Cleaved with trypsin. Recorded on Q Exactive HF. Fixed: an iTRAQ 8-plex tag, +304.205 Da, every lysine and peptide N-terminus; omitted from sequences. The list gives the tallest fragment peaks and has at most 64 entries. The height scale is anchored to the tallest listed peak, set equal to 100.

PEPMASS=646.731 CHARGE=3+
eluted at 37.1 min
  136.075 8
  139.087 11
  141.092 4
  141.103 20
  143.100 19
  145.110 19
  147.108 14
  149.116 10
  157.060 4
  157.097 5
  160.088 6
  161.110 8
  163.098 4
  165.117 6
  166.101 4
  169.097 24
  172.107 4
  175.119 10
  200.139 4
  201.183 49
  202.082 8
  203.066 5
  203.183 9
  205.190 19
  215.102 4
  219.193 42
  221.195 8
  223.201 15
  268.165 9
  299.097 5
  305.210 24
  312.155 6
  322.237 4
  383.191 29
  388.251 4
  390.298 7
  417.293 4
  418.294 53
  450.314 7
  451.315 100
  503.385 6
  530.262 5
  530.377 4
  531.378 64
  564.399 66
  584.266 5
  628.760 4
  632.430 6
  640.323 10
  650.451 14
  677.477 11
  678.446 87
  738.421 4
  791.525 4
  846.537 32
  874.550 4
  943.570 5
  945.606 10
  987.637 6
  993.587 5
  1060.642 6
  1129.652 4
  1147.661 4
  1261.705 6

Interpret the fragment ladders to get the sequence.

The neutral mass calculated from the precursor m/z 646.731 and charge 3+ is 1937.171 Da.

y ladder, starting at 19.018 for water plus a proton, read from the C-terminus:
y1 451.315: +432.297 = K(+304.21)
y2 564.399: +113.084 = L/I
y3 677.477: +113.078 = L/I
y4 791.525: +114.048 = N
y6 993.587: +202.062 = a gap, perhaps A + M, or C + V, or D + S
The last y ion falls 944.59 short of MH+, which corresponds to an unread stretch

Reading the b ions from the N-terminus, with a proton (1.007) as the start:
b1 418.294: +417.287 = L/I with the terminal +304.21
b2 531.378: +113.084 = L/I
b3 678.446: +147.068 = F
b5 846.537: +168.091 = a gap, perhaps A + P
b6 945.606: +99.069 = V
b8 1147.661: +202.055 = a gap, perhaps D + S
b9 1261.705: +114.044 = N
From the end of the b ladder to the whole peptide (MH+, less water): 658.46 = an unread stretch

What the steps support is LLF{168.091}V{202.055}NLLK; they leave the rest open. Each L may be isoleucine.

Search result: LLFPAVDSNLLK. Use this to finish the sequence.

- PA: calculated 168.090, observed 168.091
- DS: calculated 202.059, observed 202.055
The peptide's calculated mass is 1937.181 Da.

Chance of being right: 99%
Marked peaks: int. PA-28 at 141.103 | int. PA at 169.097 | int. SN at 202.082 | int. DS at 203.066 | int. VD at 215.102 | int. PAV at 268.165 | cleaved tag at 305.210 | int. PAVD at 383.191 | a(1) at 390.298 | b(1) at 418.294 | y(1) at 451.315 | a(2) at 503.385 | b(2) at 531.378 | y(2) at 564.399 | int. PAVDSN at 584.266 | a(3) at 650.451 | y(3) at 677.477 | b(3) at 678.446 | y(4) at 791.525 | b(5) at 846.537 | b(6) at 945.606 | y(6) at 993.587 | b(8)-18 at 1129.652 | b(8) at 1147.661 | b(9) at 1261.705